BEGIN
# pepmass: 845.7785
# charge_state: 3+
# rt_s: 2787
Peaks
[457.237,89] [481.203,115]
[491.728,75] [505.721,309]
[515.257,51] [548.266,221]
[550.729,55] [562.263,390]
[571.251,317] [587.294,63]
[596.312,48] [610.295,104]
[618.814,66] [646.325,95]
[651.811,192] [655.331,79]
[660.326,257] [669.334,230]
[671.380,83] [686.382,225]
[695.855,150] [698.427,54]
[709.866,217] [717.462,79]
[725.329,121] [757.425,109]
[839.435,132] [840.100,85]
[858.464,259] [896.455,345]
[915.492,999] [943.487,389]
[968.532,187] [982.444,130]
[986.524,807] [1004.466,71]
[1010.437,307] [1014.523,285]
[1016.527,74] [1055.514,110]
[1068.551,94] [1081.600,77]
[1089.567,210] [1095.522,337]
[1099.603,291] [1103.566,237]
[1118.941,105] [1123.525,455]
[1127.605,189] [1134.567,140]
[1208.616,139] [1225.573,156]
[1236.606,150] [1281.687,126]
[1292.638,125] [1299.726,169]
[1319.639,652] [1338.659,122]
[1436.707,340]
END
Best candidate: HLS(+27.99)DPFGNNLLTVIAGTAERAPTL, moderate; or (+27.99)-HLSDPFGNNLLTVIAGTAERAPTL, very weak
Positional isomers that this scan does not fully resolve.
Measured neutral mass: 2534.314 Da
Fragment ions (top candidate): 686.382 is y6 | 757.425 is y7 +A | 858.464 is y8 +T | 915.492 is y9 +G | 986.524 is y10 +A | 1099.603 is y11 +I | 1299.726 is y13 +TV | 481.203 is b4 | 725.329 is b6 +PF | 1010.437 is b9 +GNN | 505.721 is b9^2+ | 1123.525 is b10 +L | 562.263 is b10^2+ | 1236.606 is b11 +L | 618.814 is b11^2+ | 669.334 is b12^2+ +T | 1436.707 is b13 +V | 839.435 is b16^2+ +IAG | 1103.566 is b21^2+ | 968.532 is y10-H2O | 1081.600 is y11-H2O | 1134.567 is y22-NH3^2+ | 610.295 is b11-NH3^2+ | 1319.639 is b12-H2O | 660.326 is b12-H2O^2+ | 709.866 is b13-H2O^2+ | 982.444 is a9 | 1095.522 is a10 | 1208.616 is a11 | 840.100 is prec-NH3^3+

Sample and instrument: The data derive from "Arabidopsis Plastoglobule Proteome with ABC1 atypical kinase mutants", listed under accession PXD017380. The sample comes from Arabidopsis thaliana. Conditions of this sample: strain: Col-0; time: 2.5 weeks growth; medium: soil, 16 hour photoperiod. For digestion, trypsin was used. Which instrument? Q Exactive.